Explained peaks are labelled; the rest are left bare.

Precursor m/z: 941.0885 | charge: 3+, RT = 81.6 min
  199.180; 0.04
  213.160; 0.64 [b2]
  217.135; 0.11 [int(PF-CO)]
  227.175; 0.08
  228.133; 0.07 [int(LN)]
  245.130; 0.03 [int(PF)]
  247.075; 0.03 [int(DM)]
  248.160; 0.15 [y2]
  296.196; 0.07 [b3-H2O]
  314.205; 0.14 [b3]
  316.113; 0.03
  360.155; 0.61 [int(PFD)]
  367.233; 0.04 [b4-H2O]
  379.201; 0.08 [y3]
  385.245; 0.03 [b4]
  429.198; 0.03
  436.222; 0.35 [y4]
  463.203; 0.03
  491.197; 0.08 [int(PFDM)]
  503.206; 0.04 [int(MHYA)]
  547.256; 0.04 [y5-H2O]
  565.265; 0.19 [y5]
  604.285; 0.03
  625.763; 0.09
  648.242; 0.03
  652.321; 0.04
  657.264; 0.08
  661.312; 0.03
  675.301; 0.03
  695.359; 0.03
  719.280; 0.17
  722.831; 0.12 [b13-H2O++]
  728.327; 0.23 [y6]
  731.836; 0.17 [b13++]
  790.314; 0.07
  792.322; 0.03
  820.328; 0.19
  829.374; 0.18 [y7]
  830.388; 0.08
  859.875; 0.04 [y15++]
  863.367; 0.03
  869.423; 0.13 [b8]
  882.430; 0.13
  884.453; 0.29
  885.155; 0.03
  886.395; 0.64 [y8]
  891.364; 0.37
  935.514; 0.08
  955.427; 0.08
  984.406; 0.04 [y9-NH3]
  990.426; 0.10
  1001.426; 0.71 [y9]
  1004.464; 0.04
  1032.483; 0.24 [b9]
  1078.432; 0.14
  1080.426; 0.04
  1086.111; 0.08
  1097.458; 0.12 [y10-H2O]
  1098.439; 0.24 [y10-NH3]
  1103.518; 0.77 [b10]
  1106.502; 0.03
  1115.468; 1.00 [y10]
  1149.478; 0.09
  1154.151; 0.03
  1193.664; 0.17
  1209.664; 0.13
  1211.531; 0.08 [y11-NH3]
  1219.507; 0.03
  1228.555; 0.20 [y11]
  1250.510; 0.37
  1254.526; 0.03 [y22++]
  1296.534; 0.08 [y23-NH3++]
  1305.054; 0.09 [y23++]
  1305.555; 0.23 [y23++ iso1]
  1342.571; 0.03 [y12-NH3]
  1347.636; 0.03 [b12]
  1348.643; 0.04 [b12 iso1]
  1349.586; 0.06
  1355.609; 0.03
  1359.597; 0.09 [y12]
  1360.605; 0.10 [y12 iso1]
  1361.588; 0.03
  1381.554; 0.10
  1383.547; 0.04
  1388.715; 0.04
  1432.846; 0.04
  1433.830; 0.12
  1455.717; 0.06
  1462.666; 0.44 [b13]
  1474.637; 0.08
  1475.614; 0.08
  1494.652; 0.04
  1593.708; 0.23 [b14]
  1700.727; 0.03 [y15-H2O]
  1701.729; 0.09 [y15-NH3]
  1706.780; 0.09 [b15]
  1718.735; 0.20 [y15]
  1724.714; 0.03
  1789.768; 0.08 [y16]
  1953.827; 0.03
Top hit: IVTATDMHYAPFDMLNN(+0.98)GTYEGMTK
Certainty: 99%
Elemental formula: C123H185N29O41S3 | Explained intensity: 69% | Backbone bonds with an ion: 18 of 24 | Protein match: Amino acid ABC transporter substrate-binding protein, PAAT family (Pden_0716, A1AZY4) | Location: 37-61 | Organism: Paracoccus denitrificans | Observed mass: 2820.244 Da

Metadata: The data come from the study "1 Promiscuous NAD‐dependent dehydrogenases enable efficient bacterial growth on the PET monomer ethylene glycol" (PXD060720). The sample was obtained from Paracoccus denitrificans SD1. Sample details: material: cells. The proteins were cleaved with trypsin. How were the spectra acquired? On Orbitrap Exploris 480, using HCD.